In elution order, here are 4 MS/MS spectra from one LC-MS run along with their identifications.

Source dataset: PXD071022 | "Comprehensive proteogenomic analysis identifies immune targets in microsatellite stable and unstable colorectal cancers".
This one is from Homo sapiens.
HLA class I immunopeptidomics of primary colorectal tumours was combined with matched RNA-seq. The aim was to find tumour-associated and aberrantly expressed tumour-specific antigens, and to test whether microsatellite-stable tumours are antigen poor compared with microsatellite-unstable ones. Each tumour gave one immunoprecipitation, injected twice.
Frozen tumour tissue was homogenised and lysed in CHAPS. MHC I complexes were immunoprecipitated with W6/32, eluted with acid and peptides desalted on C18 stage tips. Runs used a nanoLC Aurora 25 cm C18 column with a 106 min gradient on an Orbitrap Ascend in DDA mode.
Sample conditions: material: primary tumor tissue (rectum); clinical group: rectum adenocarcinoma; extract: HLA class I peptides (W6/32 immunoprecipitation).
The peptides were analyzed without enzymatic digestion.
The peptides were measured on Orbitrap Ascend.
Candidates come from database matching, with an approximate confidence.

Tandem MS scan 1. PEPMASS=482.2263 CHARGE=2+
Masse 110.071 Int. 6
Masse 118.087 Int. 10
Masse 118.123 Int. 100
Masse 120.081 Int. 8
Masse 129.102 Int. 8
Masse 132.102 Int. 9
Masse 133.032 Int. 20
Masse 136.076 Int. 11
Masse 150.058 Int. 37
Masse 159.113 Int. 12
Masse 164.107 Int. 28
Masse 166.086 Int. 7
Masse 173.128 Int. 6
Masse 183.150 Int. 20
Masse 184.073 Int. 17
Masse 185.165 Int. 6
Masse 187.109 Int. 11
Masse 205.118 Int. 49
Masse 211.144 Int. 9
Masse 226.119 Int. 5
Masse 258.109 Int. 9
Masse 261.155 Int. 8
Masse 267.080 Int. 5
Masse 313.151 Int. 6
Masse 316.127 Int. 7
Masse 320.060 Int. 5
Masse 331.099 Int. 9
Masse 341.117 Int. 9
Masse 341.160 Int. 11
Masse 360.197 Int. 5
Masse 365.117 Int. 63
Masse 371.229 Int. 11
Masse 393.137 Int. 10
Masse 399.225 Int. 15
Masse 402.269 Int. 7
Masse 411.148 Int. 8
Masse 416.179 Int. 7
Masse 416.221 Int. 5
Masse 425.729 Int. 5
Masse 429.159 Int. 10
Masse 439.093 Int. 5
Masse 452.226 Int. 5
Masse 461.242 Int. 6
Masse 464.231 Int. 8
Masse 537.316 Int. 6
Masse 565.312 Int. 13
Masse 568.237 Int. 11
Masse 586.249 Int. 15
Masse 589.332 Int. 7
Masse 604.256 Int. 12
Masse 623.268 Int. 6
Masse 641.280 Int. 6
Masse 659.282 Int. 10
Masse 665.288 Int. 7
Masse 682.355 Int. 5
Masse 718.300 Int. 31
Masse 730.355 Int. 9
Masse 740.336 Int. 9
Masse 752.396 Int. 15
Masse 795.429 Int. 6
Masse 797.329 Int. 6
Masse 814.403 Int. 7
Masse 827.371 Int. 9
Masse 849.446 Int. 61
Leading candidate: SAQESTPIM
Estimated confidence: 0.90
Order not shown by the fragments: S1-E4, P7-I8
Ion assignments:
Masse 110.071 Int. 6 = ?
Masse 118.087 Int. 10 = ?
Masse 118.123 Int. 100 = ?
Masse 120.081 Int. 8 = ?
Masse 129.102 Int. 8 = ?
Masse 132.102 Int. 9 = ?
Masse 133.032 Int. 20 = ?
Masse 136.076 Int. 11 = ?
Masse 150.058 Int. 37 = y1
Masse 159.113 Int. 12 = ?
Masse 164.107 Int. 28 = ?
Masse 166.086 Int. 7 = ?
Masse 173.128 Int. 6 = ?
Masse 183.150 Int. 20 = ?
Masse 184.073 Int. 17 = ?
Masse 185.165 Int. 6 = ?
Masse 187.109 Int. 11 = ?
Masse 205.118 Int. 49 = ?
Masse 211.144 Int. 9 = ?
Masse 226.119 Int. 5 = ?
Masse 258.109 Int. 9 = ?
Masse 261.155 Int. 8 = ?
Masse 267.080 Int. 5 = ?
Masse 313.151 Int. 6 = ?
Masse 316.127 Int. 7 = ?
Masse 320.060 Int. 5 = ?
Masse 331.099 Int. 9 = ?
Masse 341.117 Int. 9 = ?
Masse 341.160 Int. 11 = ?
Masse 360.197 Int. 5 = y3
Masse 365.117 Int. 63 = ?
Masse 371.229 Int. 11 = ?
Masse 393.137 Int. 10 = ?
Masse 399.225 Int. 15 = ?
Masse 402.269 Int. 7 = ?
Masse 411.148 Int. 8 = ?
Masse 416.179 Int. 7 = b4
Masse 416.221 Int. 5 = ?
Masse 425.729 Int. 5 = ?
Masse 429.159 Int. 10 = ?
Masse 439.093 Int. 5 = ?
Masse 452.226 Int. 5 = ?
Masse 461.242 Int. 6 = y4
Masse 464.231 Int. 8 = ?
Masse 537.316 Int. 6 = ?
Masse 565.312 Int. 13 = ?
Masse 568.237 Int. 11 = ?
Masse 586.249 Int. 15 = b6-H2O
Masse 589.332 Int. 7 = ?
Masse 604.256 Int. 12 = b6
Masse 623.268 Int. 6 = ?
Masse 641.280 Int. 6 = ?
Masse 659.282 Int. 10 = ?
Masse 665.288 Int. 7 = ?
Masse 682.355 Int. 5 = ?
Masse 718.300 Int. 31 = ?
Masse 730.355 Int. 9 = ?
Masse 740.336 Int. 9 = ?
Masse 752.396 Int. 15 = ?
Masse 795.429 Int. 6 = ?
Masse 797.329 Int. 6 = ?
Masse 814.403 Int. 7 = b8
Masse 827.371 Int. 9 = ?
Masse 849.446 Int. 61 = ?

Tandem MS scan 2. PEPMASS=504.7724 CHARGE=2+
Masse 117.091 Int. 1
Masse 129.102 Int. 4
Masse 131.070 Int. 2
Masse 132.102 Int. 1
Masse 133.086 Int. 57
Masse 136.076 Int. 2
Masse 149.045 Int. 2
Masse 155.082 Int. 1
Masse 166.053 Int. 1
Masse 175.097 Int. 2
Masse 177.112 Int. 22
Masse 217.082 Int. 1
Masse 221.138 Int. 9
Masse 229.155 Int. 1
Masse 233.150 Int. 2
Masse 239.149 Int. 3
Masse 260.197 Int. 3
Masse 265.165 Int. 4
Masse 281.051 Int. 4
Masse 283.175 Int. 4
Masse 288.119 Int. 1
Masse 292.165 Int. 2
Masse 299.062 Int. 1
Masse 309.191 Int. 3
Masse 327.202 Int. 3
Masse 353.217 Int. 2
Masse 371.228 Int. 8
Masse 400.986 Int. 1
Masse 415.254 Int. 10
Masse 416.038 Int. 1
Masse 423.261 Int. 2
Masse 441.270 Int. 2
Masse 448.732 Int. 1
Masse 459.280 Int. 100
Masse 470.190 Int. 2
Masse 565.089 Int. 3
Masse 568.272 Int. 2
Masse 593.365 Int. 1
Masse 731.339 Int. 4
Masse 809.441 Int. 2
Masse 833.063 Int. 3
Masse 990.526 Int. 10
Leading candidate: QASEAVYKL
Estimated confidence: 0.90
Order not shown by the fragments: Q1-A2, S3-E4, A5-V6
Ion assignments:
Masse 117.091 Int. 1 = ?
Masse 129.102 Int. 4 = ?
Masse 131.070 Int. 2 = ?
Masse 132.102 Int. 1 = y1
Masse 133.086 Int. 57 = ?
Masse 136.076 Int. 2 = immonium Y
Masse 149.045 Int. 2 = ?
Masse 155.082 Int. 1 = ?
Masse 166.053 Int. 1 = ?
Masse 175.097 Int. 2 = ?
Masse 177.112 Int. 22 = ?
Masse 217.082 Int. 1 = ?
Masse 221.138 Int. 9 = ?
Masse 229.155 Int. 1 = ?
Masse 233.150 Int. 2 = ?
Masse 239.149 Int. 3 = ?
Masse 260.197 Int. 3 = y2
Masse 265.165 Int. 4 = ?
Masse 281.051 Int. 4 = ?
Masse 283.175 Int. 4 = ?
Masse 288.119 Int. 1 = ?
Masse 292.165 Int. 2 = ?
Masse 299.062 Int. 1 = ?
Masse 309.191 Int. 3 = ?
Masse 327.202 Int. 3 = ?
Masse 353.217 Int. 2 = ?
Masse 371.228 Int. 8 = ?
Masse 400.986 Int. 1 = ?
Masse 415.254 Int. 10 = ?
Masse 416.038 Int. 1 = ?
Masse 423.261 Int. 2 = y3
Masse 441.270 Int. 2 = ?
Masse 448.732 Int. 1 = ?
Masse 459.280 Int. 100 = ?
Masse 470.190 Int. 2 = b5-NH3
Masse 565.089 Int. 3 = ?
Masse 568.272 Int. 2 = b6-H2O
Masse 593.365 Int. 1 = y5
Masse 731.339 Int. 4 = b7-H2O
Masse 809.441 Int. 2 = y7
Masse 833.063 Int. 3 = ?
Masse 990.526 Int. 10 = ?

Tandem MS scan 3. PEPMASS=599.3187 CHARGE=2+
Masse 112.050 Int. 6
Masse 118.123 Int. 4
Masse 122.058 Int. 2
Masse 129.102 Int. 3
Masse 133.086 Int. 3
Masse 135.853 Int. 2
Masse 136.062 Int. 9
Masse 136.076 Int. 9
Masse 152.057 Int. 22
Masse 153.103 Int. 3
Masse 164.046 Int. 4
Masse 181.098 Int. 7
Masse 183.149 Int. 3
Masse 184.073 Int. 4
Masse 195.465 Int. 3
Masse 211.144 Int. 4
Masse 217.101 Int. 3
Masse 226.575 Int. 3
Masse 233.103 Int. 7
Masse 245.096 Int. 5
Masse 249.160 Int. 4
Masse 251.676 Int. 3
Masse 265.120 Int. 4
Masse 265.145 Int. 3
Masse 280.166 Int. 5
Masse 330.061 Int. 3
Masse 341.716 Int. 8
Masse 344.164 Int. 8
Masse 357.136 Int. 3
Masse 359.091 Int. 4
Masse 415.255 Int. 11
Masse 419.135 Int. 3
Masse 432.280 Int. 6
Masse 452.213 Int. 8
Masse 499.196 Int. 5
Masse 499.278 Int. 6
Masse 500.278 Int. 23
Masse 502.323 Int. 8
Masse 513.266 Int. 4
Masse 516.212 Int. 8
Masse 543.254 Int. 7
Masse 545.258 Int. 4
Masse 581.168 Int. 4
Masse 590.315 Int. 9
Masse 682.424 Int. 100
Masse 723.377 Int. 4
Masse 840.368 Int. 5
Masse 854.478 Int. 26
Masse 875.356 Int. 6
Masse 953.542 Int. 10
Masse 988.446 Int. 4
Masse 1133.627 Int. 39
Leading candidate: M(ox)PVGDPPRTVL
Estimated confidence: 0.90
Order not shown by the fragments: M1-P2, G4-D5, P6-L11
Ion assignments:
Masse 112.050 Int. 6 = ?
Masse 118.123 Int. 4 = ?
Masse 122.058 Int. 2 = ?
Masse 129.102 Int. 3 = ?
Masse 133.086 Int. 3 = ?
Masse 135.853 Int. 2 = ?
Masse 136.062 Int. 9 = ?
Masse 136.076 Int. 9 = ?
Masse 152.057 Int. 22 = ?
Masse 153.103 Int. 3 = ?
Masse 164.046 Int. 4 = ?
Masse 181.098 Int. 7 = b2-CH4SO
Masse 183.149 Int. 3 = ?
Masse 184.073 Int. 4 = ?
Masse 195.465 Int. 3 = ?
Masse 211.144 Int. 4 = ?
Masse 217.101 Int. 3 = a2
Masse 226.575 Int. 3 = ?
Masse 233.103 Int. 7 = ?
Masse 245.096 Int. 5 = b2
Masse 249.160 Int. 4 = ?
Masse 251.676 Int. 3 = ?
Masse 265.120 Int. 4 = ?
Masse 265.145 Int. 3 = ?
Masse 280.166 Int. 5 = b3-CH4SO
Masse 330.061 Int. 3 = ?
Masse 341.716 Int. 8 = y6++
Masse 344.164 Int. 8 = b3
Masse 357.136 Int. 3 = ?
Masse 359.091 Int. 4 = ?
Masse 415.255 Int. 11 = ?
Masse 419.135 Int. 3 = ?
Masse 432.280 Int. 6 = ?
Masse 452.213 Int. 8 = b5-CH4SO
Masse 499.196 Int. 5 = ?
Masse 499.278 Int. 6 = ?
Masse 500.278 Int. 23 = ?
Masse 502.323 Int. 8 = ?
Masse 513.266 Int. 4 = ?
Masse 516.212 Int. 8 = b5
Masse 543.254 Int. 7 = ?
Masse 545.258 Int. 4 = ?
Masse 581.168 Int. 4 = ?
Masse 590.315 Int. 9 = prec-H2O++
Masse 682.424 Int. 100 = y6
Masse 723.377 Int. 4 = ?
Masse 840.368 Int. 5 = ?
Masse 854.478 Int. 26 = y8
Masse 875.356 Int. 6 = ?
Masse 953.542 Int. 10 = y9
Masse 988.446 Int. 4 = ?
Masse 1133.627 Int. 39 = ?

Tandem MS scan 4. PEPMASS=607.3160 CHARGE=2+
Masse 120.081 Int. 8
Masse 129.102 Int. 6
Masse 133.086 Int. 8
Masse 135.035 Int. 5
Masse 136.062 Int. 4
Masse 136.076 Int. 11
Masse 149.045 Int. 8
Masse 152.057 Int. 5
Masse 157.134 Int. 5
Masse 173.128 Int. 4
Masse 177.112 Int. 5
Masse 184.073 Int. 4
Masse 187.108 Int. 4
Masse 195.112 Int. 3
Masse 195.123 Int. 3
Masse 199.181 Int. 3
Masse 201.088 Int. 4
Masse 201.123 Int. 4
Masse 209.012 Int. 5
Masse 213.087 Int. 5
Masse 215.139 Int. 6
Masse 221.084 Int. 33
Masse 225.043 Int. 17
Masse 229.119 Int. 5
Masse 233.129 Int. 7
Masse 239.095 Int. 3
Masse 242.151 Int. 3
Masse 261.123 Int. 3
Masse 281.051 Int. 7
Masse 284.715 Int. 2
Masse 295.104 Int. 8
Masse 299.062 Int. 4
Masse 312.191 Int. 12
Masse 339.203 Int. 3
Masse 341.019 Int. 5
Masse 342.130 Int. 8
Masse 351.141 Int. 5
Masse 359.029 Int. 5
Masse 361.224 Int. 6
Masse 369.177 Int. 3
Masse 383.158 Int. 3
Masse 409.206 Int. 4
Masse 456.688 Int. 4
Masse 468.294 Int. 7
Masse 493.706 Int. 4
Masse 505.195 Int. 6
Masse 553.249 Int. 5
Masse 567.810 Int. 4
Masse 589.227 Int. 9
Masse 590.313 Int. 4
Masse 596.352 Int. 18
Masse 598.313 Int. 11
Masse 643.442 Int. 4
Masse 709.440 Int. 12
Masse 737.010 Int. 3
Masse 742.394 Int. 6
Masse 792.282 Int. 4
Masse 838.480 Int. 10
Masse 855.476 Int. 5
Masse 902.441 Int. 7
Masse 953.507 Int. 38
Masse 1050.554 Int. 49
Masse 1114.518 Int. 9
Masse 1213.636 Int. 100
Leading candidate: YPDEIQRPPV
Estimated confidence: 0.99
Order not shown by the fragments: P9-V10
Ion assignments:
Masse 120.081 Int. 8 = ?
Masse 129.102 Int. 6 = ?
Masse 133.086 Int. 8 = ?
Masse 135.035 Int. 5 = ?
Masse 136.062 Int. 4 = ?
Masse 136.076 Int. 11 = immonium Y
Masse 149.045 Int. 8 = ?
Masse 152.057 Int. 5 = ?
Masse 157.134 Int. 5 = ?
Masse 173.128 Int. 4 = ?
Masse 177.112 Int. 5 = ?
Masse 184.073 Int. 4 = ?
Masse 187.108 Int. 4 = ?
Masse 195.112 Int. 3 = ?
Masse 195.123 Int. 3 = ?
Masse 199.181 Int. 3 = ?
Masse 201.088 Int. 4 = ?
Masse 201.123 Int. 4 = ?
Masse 209.012 Int. 5 = ?
Masse 213.087 Int. 5 = ?
Masse 215.139 Int. 6 = y2
Masse 221.084 Int. 33 = ?
Masse 225.043 Int. 17 = ?
Masse 229.119 Int. 5 = ?
Masse 233.129 Int. 7 = a2
Masse 239.095 Int. 3 = ?
Masse 242.151 Int. 3 = ?
Masse 261.123 Int. 3 = b2
Masse 281.051 Int. 7 = ?
Masse 284.715 Int. 2 = ?
Masse 295.104 Int. 8 = ?
Masse 299.062 Int. 4 = ?
Masse 312.191 Int. 12 = y3
Masse 339.203 Int. 3 = ?
Masse 341.019 Int. 5 = ?
Masse 342.130 Int. 8 = PDE internal
Masse 351.141 Int. 5 = ?
Masse 359.029 Int. 5 = ?
Masse 361.224 Int. 6 = ?
Masse 369.177 Int. 3 = ?
Masse 383.158 Int. 3 = ?
Masse 409.206 Int. 4 = ?
Masse 456.688 Int. 4 = ?
Masse 468.294 Int. 7 = y4
Masse 493.706 Int. 4 = ?
Masse 505.195 Int. 6 = b4
Masse 553.249 Int. 5 = ?
Masse 567.810 Int. 4 = ?
Masse 589.227 Int. 9 = ?
Masse 590.313 Int. 4 = ?
Masse 596.352 Int. 18 = y5
Masse 598.313 Int. 11 = prec-H2O++
Masse 643.442 Int. 4 = ?
Masse 709.440 Int. 12 = y6
Masse 737.010 Int. 3 = ?
Masse 742.394 Int. 6 = ?
Masse 792.282 Int. 4 = ?
Masse 838.480 Int. 10 = y7
Masse 855.476 Int. 5 = ?
Masse 902.441 Int. 7 = b7
Masse 953.507 Int. 38 = y8
Masse 1050.554 Int. 49 = y9
Masse 1114.518 Int. 9 = ?
Masse 1213.636 Int. 100 = ?